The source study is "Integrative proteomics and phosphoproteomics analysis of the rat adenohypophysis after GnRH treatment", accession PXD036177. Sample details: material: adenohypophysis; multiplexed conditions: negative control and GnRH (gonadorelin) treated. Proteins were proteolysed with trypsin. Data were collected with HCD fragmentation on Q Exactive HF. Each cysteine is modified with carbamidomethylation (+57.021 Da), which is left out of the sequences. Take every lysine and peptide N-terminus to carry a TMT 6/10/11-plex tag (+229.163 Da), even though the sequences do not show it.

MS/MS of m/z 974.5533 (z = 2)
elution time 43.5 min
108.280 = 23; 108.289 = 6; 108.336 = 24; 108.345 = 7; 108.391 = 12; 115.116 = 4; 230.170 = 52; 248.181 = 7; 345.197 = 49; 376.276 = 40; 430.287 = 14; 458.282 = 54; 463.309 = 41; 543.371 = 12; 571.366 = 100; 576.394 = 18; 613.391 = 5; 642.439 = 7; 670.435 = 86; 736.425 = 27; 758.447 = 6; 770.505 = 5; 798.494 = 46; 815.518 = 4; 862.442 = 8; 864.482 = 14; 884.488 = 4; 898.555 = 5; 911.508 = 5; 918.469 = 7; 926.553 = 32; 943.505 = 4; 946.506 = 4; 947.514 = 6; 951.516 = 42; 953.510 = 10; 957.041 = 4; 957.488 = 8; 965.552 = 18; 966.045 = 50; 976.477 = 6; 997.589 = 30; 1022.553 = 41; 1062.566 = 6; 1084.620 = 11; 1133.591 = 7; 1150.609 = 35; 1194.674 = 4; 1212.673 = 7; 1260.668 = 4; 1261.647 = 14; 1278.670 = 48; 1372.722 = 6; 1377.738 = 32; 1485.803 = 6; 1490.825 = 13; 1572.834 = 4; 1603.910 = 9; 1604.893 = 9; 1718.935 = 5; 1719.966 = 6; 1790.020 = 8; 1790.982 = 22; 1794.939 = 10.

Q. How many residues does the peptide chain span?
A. Number of residues: 13.

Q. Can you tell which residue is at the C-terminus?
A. Lysine (K).

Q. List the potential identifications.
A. DLLVQQASQCLSK, firm

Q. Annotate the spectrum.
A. b3 = 571.366; b4 = 670.435; b2 = 458.282; tag ion = 230.170; p-NH3^2 = 966.045; b1 = 345.197; y9 = 1278.670; b5 = 798.494; y6 = 951.516; y7 = 1022.553; y2 = 463.309; y1 = 376.276; y8 = 1150.609; b6 = 926.553; y10 = 1377.738; b7 = 997.589; y4 = 736.425; y3 = 576.394; p-H2O^2 = 965.552; a2 = 430.287; y5 = 864.482; y9-NH3 = 1261.647; y11 = 1490.825; a3 = 543.371; b8 = 1084.620; y12 = 1603.910; y8-NH3 = 1133.591; b9 = 1212.673; a4 = 642.439; b11 = 1485.803; b10 = 1372.722; a6 = 898.555; b12 = 1572.834; y9-H2O = 1260.668; b9-H2O = 1194.674

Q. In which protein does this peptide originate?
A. Heterogeneous nuclear ribonucleoprotein U-like protein 2 (Hnrnpul2, A6HZV0), residues 520 to 532.

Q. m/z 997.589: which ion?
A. The signal at m/z 997.589 corresponds to b7, namely the first 7 residues (DLLVQQA), charge 1+.